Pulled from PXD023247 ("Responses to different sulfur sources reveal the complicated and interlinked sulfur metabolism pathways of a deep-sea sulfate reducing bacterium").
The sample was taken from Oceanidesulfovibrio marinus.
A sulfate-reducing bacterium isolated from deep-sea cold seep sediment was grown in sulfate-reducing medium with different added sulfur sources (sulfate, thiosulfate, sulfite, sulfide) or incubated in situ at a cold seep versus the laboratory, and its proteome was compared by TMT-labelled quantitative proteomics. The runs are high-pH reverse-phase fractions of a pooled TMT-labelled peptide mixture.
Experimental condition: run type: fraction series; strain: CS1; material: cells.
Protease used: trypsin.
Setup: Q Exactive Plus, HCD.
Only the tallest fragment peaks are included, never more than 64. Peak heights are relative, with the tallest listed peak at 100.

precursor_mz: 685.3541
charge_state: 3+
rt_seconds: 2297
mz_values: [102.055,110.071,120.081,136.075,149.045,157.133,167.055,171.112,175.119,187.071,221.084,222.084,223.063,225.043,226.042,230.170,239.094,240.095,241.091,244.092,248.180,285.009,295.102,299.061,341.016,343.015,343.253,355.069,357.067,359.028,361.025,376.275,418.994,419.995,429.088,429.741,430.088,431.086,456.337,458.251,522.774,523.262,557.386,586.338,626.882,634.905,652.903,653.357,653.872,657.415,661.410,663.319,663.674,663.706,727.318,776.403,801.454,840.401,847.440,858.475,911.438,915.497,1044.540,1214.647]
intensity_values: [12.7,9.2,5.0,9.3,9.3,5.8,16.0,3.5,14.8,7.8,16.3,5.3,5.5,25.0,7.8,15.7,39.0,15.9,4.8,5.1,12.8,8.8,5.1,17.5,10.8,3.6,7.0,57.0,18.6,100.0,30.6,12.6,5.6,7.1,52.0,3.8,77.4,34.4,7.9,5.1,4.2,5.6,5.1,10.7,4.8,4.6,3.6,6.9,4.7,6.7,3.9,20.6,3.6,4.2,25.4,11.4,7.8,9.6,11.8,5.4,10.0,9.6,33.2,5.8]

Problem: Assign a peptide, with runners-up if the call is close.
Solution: {"(+229.16)-ILTEDGGEVAIGM(+15.99)ANYR": "99%"}

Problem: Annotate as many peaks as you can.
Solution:
102.055,imm. E
136.075,imm. Y
175.119,y_1
230.170,cleaved tag
343.253,b_1
456.337,b_2
523.262,y_4
557.386,b_3
663.319,y_6-64
727.318,y_6
776.403,y_7-64
801.454,b_5
840.401,y_7
847.440,y_8-64
858.475,b_6
911.438,y_8
915.497,b_7
1044.540,b_8
1214.647,b_10

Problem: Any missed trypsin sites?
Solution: Missed cleavages: none.

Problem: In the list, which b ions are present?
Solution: b1, b2, b3, b5, b6, b7, b8 and b10.

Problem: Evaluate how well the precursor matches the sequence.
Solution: Using the theoretical m/z of 685.3524, one obtains an error of +2.5 ppm.

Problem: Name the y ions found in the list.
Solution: y1, y4, y6, y7 and y8.